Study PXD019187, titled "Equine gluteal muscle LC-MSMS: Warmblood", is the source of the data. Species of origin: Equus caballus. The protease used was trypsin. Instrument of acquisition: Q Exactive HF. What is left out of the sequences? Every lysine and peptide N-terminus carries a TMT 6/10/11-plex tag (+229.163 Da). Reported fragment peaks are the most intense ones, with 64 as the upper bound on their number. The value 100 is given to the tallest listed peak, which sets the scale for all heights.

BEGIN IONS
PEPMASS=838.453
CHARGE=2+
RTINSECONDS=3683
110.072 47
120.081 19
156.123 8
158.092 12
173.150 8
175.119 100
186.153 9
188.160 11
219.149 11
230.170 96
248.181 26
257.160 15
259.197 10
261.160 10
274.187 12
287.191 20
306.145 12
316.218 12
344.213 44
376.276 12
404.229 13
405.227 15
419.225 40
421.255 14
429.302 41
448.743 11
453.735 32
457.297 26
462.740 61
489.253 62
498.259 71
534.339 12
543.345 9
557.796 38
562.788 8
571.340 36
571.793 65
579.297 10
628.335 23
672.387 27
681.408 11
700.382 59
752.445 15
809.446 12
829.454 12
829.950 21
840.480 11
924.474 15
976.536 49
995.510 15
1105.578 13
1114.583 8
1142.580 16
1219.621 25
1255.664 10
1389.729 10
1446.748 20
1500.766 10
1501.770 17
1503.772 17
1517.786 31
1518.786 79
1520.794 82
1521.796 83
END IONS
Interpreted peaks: y1 +R = 175.119, y2 +V = 274.187, y3 +F = 421.255, y4 +L = 534.339, y5 +F = 681.408, y6 +A = 752.445, y8 +HS = 976.536, y9 +E = 1105.578, y10 +N = 1219.621, y12 +GI = 1389.729, b1 +G = 287.191, b2 +G = 344.213, b3 +I = 457.297, b4 +N = 571.340, b5 +E = 700.382, b6²⁺ +H = 419.225, b7 +S = 924.474, b7²⁺ = 462.740, b8 +A = 995.510, b8²⁺ = 498.259, b9 +F = 1142.580, b9²⁺ = 571.793, b10 +L = 1255.664, b10²⁺ = 628.335, y1-NH3 = 158.092, y2-NH3 = 257.160, y3-NH3 = 404.229, b7-H2O²⁺ = 453.735, b8-H2O²⁺ = 489.253, b9-H2O²⁺ = 562.788, a1 = 259.197, a2 = 316.218, a3 = 429.302, a4 = 543.345, a5 = 672.387, a9 = 1114.583, precursor-H2O²⁺ = 829.454, precursor-NH3²⁺ = 829.950, int(FL) = 261.160, int(SAF) = 306.145, imm H = 110.072, imm F = 120.081, tag ion = 230.170
Rank 1: GGINEHSAFLFVR
Conf.: confident
PTMs: only the fixed ones
Monoisotopic mass: 1674.9045 Da
Share of listed intensity explained: 70%
Cleavages seen: 12 of 12
Organism: Equus caballus
Order taken from the database: none